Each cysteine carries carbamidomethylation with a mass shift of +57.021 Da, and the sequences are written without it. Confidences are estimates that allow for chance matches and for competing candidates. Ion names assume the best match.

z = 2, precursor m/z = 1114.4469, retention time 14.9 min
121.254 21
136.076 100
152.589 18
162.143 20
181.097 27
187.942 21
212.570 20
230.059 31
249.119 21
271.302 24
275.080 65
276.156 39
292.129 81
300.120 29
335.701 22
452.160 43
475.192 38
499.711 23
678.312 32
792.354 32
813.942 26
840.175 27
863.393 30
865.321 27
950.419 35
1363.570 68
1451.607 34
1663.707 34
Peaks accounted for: 276.156 y2 +EK, 678.312 y5 +CIE, 792.354 y6 +N, 863.393 y7 +A, 950.419 y8 +S, 1363.570 y12, 292.129 b2 +YQ, 452.160 b3 +C, 865.321 b7, 275.080 int(CN), 300.120 int(PDS), 136.076 immonium Y
Putative peptide: YQCNPDSPDSNSANCIEEK
ID confidence: strong, 90%
Molecular formula: C88H134N26O38S2; Bonds covered: 8 of 18; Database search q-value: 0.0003; Precursor neutral mass: 2226.879 Da; Peptide ends: one end was not made by the enzyme; Order not fixed by the main ion series: Y1-Q2, N4-S7, P8-N11, C15-E17, E18-K19

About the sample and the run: Digestion was done with trypsin. Instrument = Q Exactive.